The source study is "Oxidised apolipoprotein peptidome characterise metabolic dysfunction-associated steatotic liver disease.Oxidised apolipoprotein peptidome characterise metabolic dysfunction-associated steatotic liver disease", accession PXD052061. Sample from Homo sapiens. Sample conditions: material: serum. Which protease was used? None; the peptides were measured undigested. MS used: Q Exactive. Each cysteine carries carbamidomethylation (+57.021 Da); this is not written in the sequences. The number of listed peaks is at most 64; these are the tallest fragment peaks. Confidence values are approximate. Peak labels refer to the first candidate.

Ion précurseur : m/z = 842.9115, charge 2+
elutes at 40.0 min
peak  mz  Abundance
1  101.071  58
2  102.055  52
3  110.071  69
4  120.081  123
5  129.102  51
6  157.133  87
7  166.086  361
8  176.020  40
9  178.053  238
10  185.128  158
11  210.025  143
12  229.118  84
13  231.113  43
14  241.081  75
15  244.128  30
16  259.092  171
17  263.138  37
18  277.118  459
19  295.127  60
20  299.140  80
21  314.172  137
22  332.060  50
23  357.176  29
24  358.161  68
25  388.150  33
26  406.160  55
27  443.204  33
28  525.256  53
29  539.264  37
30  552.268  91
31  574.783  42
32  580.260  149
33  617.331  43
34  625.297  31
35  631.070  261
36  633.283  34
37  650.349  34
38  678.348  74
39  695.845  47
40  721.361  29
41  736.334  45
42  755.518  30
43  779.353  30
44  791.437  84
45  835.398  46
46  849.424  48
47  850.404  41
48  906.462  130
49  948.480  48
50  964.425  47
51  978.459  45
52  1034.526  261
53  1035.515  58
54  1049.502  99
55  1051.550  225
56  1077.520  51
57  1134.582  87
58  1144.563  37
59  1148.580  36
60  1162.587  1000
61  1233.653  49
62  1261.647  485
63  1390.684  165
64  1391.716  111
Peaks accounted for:
ion	m/z
Imm-Q	101.071
Imm-E	102.055
Imm-H	110.071
Imm-F	120.081
a2	157.133
y1	166.086
b2	185.128
internal LD	229.118
internal EE-H2O	241.081
internal EE	259.092
y2-H2O	277.118
y2	295.127
b3	314.172
internal LDQ	357.176
internal VEE	358.161
y3-H2O	406.160
y5-H2O	633.283
b7	678.348
b13²⁺	695.845
y6	779.353
b8	791.437
b9	906.462
b10	1034.526
a11	1134.582
b11-H2O	1144.563
b11	1162.587
a12	1233.653
b12	1261.647
b13	1390.684
Likeliest peptide: LAELGGHLDQQVEEF
Certainty: 0.99
Could also be: n/a
Molecular formula: C74H113N19O26
Calculated mass: 1683.8104 Da
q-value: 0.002
From protein: Apolipoprotein A-IV (APOA4, P06727)
Position in protein: 289-303
Order not fixed by the main ion series: L1-A2, L4-H7